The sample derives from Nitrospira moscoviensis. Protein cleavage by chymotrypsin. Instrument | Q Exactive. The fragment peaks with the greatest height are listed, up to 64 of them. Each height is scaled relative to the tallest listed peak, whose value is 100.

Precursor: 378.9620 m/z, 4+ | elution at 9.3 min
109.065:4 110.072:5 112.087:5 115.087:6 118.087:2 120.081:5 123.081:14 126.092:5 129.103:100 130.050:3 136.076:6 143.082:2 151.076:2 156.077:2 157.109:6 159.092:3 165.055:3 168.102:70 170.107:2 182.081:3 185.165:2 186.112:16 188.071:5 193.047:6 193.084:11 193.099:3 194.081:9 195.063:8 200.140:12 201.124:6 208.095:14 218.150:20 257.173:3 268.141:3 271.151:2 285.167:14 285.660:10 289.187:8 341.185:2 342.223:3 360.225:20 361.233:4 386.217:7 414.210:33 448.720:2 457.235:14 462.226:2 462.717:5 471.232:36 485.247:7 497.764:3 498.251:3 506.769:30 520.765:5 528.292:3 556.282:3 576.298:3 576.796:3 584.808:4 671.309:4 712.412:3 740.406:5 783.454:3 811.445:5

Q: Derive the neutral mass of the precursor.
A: Neutral mass: 1511.819 Da; formula: (m/z − 1.00728) × 4.

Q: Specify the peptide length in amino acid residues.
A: The peptide is 14 residues long.

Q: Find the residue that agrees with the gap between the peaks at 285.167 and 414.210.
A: Delta = 129.043; match: glutamate (E) (residue mass 129.043).

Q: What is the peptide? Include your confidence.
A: RQEAADRNVIAAKA
Probability: 99%

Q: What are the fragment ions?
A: 218.150: y2, 289.187: y3, 360.225: y4, 285.167: b2, 414.210: b3, 485.247: b4, 556.282: b5, 671.309: b6, 471.232: b8++, 520.765: b9++, 200.140: y2-H2O, 201.124: y2-NH3, 268.141: b2-NH3, 462.226: b8-H2O++, 462.717: b8-NH3++, 257.173: a2, 386.217: a3, 528.292: a5, 112.087: imm(R-NH3)